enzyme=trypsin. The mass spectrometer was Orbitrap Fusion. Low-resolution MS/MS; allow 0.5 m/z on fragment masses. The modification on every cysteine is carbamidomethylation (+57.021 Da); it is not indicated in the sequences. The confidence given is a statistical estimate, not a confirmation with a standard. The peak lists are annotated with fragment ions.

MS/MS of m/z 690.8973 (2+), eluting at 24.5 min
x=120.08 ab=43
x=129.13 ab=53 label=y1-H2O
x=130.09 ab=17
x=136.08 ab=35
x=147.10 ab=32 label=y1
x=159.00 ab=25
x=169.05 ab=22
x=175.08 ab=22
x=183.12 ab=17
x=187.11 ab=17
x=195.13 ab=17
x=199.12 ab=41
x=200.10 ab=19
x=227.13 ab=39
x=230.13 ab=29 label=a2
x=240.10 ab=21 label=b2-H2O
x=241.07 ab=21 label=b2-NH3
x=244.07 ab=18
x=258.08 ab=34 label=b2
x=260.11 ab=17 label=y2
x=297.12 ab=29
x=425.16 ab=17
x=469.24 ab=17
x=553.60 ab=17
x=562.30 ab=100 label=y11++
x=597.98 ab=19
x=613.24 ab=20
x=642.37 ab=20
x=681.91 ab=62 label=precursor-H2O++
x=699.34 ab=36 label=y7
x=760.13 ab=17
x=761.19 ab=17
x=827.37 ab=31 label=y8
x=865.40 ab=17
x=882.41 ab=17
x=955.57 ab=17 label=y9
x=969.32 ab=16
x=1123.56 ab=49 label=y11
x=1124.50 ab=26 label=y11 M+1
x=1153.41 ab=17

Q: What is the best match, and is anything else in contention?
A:
* QEPAQQAALALLK | near certain